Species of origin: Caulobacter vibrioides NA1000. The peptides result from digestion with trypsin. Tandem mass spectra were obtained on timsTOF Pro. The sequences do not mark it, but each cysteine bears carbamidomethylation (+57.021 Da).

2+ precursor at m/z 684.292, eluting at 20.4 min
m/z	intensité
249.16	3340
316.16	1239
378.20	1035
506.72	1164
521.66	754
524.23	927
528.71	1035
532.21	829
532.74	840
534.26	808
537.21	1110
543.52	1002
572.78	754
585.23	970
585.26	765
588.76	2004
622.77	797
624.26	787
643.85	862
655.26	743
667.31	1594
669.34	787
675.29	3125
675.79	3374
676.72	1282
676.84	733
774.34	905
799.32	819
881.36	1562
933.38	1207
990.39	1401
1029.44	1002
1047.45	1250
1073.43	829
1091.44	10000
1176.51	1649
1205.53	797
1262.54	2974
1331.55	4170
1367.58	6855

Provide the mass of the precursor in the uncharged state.
It comes to 1366.569 Da, via (m/z − 1.00728) × 2.

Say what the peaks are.
990.39 → y9
1091.44 → y10
378.20 → b3
774.34 → b7
1047.45 → b9
524.23 → b9++
1262.54 → b11
1073.43 → y10-H2O
537.21 → y10-H2O++
1029.44 → b9-H2O
622.77 → b11-H2O++
249.16 → a2
675.29 → prec-H2O++
675.79 → prec-H2O++ 13C

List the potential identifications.
YLTGSDHSWQSS
Posterior probability: 99%
Other candidates: none in contention